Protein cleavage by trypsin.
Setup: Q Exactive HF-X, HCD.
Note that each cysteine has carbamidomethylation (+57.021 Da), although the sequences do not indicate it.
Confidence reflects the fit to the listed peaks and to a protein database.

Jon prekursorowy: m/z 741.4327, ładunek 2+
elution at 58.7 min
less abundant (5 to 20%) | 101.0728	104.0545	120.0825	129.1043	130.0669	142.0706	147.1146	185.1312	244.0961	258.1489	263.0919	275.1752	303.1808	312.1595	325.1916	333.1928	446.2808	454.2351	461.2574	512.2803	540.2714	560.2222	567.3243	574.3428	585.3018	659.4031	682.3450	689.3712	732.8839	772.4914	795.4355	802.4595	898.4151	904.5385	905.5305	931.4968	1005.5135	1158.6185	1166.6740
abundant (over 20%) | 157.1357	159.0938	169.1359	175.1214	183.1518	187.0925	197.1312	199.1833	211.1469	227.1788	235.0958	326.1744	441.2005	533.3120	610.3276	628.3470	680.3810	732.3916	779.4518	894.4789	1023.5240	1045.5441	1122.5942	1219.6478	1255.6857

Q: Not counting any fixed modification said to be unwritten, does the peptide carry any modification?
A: No modifications to list.

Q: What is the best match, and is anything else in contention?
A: IIPINEIDLWQK (firm)

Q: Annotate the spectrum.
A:
147.1146: y1 +K
275.1752: y2 +Q
461.2574: y3 +W
574.3428: y4 +L
689.3712: y5 +D
802.4595: y6 +I
931.4968: y7 +E
1045.5441: y8 +N
1255.6857: y10 +PI
628.3470: y10^2+
227.1788: b2 +II
129.1043: y1-H2O
258.1489: y2-NH3
199.1833: a2
325.1916: internal PIN
454.2351: internal PINE
567.3243: internal PINEI
101.0728: immonium Q
159.0938: immonium W

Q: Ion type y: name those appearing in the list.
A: y1, y2, y3, y4, y5, y6, y7, y8 and y10.

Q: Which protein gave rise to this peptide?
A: DUF853 domain-containing protein (CNY62_00580, A0A291BUX7, Brochothrix thermosphacta), residues 509 to 520; the same sequence is also encoded elsewhere (other genes: 1).

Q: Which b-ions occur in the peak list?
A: b2.

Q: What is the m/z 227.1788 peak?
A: m/z 227.1788 is due to b2, that is, the first 2 residues (II), charge 1+.